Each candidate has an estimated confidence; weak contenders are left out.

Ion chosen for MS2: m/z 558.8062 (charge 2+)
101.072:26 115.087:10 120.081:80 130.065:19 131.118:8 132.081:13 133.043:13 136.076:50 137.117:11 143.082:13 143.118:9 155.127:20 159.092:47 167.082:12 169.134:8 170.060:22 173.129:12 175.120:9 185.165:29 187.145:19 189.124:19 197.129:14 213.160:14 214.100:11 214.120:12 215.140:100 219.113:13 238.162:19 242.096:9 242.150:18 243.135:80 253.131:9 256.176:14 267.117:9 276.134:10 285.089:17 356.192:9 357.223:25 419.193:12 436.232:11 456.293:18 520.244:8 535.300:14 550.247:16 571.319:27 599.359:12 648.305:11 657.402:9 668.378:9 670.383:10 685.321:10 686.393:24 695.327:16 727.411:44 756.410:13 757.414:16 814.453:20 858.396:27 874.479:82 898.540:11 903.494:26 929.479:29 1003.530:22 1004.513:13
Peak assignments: y(1) (155.127), y(2) (256.176), y(3) (357.223), y(4) (456.293), y(5) (571.319), y(6) (670.383), y(7) (727.411), y(8) (874.479), y(9) (1003.530), b(2) (243.135), y(1)-H2O (137.117), y(2)-H2O (238.162), a(2) (215.140), FGVD internal (419.193), imm F (120.081)
What it could be:
1) IEFGVDVTTK[Label:13C(6)15N(2)] 0.99
PTMs: a heavy SILAC label on K10 | Error: +2.2 ppm | Share of listed intensity explained: 42% | Organism: Homo sapiens | Measured neutral mass: 1115.598 Da

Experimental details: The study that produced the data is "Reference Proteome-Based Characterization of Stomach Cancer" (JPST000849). Source species: Homo sapiens. Sample details: strain: MKN-74; material: cells; health: stomach cancer; fraction: fraction 7. Protein digestion was performed with trypsin. Mass spectrometer Q Exactive, fragmentation HCD.